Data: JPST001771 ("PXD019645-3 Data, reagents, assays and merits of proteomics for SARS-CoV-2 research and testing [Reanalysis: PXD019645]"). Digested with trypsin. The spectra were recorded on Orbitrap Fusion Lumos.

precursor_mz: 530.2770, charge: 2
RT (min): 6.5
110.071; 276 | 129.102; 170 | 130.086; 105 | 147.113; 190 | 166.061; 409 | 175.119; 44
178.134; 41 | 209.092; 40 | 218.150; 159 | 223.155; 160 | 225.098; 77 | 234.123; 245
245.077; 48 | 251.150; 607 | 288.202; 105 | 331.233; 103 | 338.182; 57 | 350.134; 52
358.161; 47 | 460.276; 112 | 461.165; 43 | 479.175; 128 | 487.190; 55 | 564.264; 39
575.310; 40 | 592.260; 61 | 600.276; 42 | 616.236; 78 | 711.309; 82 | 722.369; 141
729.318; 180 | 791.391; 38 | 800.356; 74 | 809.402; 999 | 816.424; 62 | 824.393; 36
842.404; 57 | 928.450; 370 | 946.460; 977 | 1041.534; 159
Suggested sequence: HSDFLAELK (55%); alternatively HSDFLEALK (30%)
Two adjacent residues could be the other way round.
Peak annotations (top candidate):
110.071; 276 <H immonium> | 129.102; 170 <y1-H2O> | 130.086; 105 <y1-NH3> | 147.113; 190 <y1> | 166.061; 409 <unassigned> | 175.119; 44 <unassigned>
178.134; 41 <unassigned> | 209.092; 40 <unassigned> | 218.150; 159 <unassigned> | 223.155; 160 <unassigned> | 225.098; 77 <b2> | 234.123; 245 <unassigned>
245.077; 48 <unassigned> | 251.150; 607 <unassigned> | 288.202; 105 <unassigned> | 331.233; 103 <unassigned> | 338.182; 57 <unassigned> | 350.134; 52 <unassigned>
358.161; 47 <unassigned> | 460.276; 112 <y4> | 461.165; 43 <unassigned> | 479.175; 128 <unassigned> | 487.190; 55 <b4> | 564.264; 39 <unassigned>
575.310; 40 <unassigned> | 592.260; 61 <unassigned> | 600.276; 42 <b5> | 616.236; 78 <unassigned> | 711.309; 82 <unassigned> | 722.369; 141 <unassigned>
729.318; 180 <unassigned> | 791.391; 38 <unassigned> | 800.356; 74 <b7> | 809.402; 999 <unassigned> | 816.424; 62 <unassigned> | 824.393; 36 <unassigned>
842.404; 57 <unassigned> | 928.450; 370 <unassigned> | 946.460; 977 <unassigned> | 1041.534; 159 <unassigned>